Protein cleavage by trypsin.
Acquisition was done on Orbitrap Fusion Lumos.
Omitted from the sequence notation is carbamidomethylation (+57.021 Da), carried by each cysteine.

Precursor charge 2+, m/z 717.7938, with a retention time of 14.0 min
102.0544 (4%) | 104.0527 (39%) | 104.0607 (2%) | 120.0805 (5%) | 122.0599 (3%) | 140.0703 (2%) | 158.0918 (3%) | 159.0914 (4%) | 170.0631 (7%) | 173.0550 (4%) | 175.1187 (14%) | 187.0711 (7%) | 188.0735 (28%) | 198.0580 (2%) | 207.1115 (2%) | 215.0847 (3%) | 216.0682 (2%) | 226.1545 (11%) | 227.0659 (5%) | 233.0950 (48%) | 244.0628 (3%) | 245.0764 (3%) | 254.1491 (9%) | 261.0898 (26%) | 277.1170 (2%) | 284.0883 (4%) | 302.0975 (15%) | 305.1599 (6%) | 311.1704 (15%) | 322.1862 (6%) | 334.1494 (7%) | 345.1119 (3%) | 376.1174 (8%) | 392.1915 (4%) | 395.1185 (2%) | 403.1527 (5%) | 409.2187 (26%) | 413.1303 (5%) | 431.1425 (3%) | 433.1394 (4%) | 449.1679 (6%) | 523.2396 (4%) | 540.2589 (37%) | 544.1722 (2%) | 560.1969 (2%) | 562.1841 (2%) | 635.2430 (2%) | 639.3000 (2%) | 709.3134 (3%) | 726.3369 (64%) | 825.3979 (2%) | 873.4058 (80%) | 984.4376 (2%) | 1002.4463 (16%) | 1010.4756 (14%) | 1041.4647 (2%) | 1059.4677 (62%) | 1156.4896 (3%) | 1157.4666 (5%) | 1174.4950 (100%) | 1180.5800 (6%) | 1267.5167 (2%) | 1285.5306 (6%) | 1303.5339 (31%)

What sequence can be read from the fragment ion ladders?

The precursor ion at m/z 717.7938 carries charge 2+, so its neutral mass is 1433.573 Da.

y-ion series, C-terminus onward, starting at 19.018 (water plus a proton):
y1 175.1187: +156.1009 = R
y2 322.1862: +147.0675 = F
y3 409.2187: +87.0325 = S
y4 540.2589: +131.0402 = M
y5 726.3369: +186.0780 = W
y6 873.4058: +147.0689 = F
y7 1002.4463: +129.0405 = E
y8 1059.4677: +57.0214 = G
y9 1174.4950: +115.0273 = D
y10 1303.5339: +129.0389 = E
Intact peptide (MH+) less the final y ion: 131.05 = M

b series, read from the N-terminus, beginning at a proton (1.007):
b2 261.0898: +260.0825 = tentatively E + M, order unknown
b3 376.1174: +115.0276 = D
b4 433.1394: +57.0220 = G
b5 562.1841: +129.0447 = E

The peptide assignment is MEDGEFWMSFR, for which the calculated mass is 1433.574 Da.

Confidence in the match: very strong
Fragment matches:
175.12  y1 +R
322.19  y2 +F
409.22  y3 +S
540.26  y4 +M
726.34  y5 +W
873.41  y6 +F
1002.45  y7 +E
1059.47  y8 +G
1174.50  y9 +D
1303.53  y10 +E
261.09  b2 +ME
376.12  b3 +D
433.14  b4 +G
562.18  b5 +E
158.09  y1-NH3
305.16  y2-NH3
392.19  y3-NH3
709.31  y5-NH3
984.44  y7-H2O
1041.46  y8-H2O
1156.49  y9-H2O
1157.47  y9-NH3
1285.53  y10-H2O
544.17  b5-H2O
233.10  a2
173.06  int. DG
187.07  int. GE
227.07  int. ED-H2O
245.08  int. ED
277.12  int. EF
284.09  int. EDG-H2O
302.10  int. EDG
431.14  int. EDGE
449.17  int. DGEF
102.05  E immonium
104.05  M immonium
120.08  F immonium
159.09  W immonium